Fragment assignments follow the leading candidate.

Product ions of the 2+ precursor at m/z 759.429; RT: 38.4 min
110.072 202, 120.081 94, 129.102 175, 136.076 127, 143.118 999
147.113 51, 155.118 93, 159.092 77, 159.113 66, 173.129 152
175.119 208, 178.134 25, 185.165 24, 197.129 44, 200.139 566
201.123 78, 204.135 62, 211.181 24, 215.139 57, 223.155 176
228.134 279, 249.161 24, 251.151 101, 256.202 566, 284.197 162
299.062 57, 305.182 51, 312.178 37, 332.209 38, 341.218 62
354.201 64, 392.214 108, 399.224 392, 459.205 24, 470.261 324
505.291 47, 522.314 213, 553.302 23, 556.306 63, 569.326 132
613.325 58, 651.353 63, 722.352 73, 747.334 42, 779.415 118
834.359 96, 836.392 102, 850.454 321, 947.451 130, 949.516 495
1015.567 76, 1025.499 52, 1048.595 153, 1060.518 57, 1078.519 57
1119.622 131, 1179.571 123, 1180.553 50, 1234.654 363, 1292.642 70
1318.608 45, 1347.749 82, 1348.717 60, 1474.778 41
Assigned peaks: {"175.119": "y1", "312.178": "y2", "522.314": "y4", "651.353": "y5", "779.415": "y6", "850.454": "y7", "949.516": "y8", "1048.595": "y9", "1119.622": "y10", "1234.654": "y11", "1347.749": "y12", "284.197": "b2", "399.224": "b3", "470.261": "b4", "569.326": "b5", "505.291": "y4-NH3", "143.118": "a1", "256.202": "a2", "223.155": "LH-CO internal", "251.151": "LH internal", "341.218": "AVVA internal", "110.072": "imm. H"}
Ranked matches:
* (cam)-ILDAVVAQEPLHR	strong, 85%
* something else	very weak, 15%
Modified residues: carbamidomethylation on the N-terminus; Calculated mass: 1516.8362 Da; Matched intensity: 60%; Cleavages seen: 11 of 12; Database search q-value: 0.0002; Protein: 116 kDa U5 small nuclear ribonucleoprotein component (EFTUD2, Q15029); Location: 791-803; Neutral mass: 1516.843 Da

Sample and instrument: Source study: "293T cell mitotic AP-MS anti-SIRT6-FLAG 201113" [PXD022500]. organism=Homo sapiens. Sample conditions: strain: HEK293T; material: cells; treatment: paclitaxel (mitotic arrest); time: mitosis; medium: DMEM with 10% fetal bovine serum; extract: anti-FLAG immunoprecipitation, in-gel digest. Enzyme: trypsin. MS instrument: Q Exactive HF | fragmentation: HCD.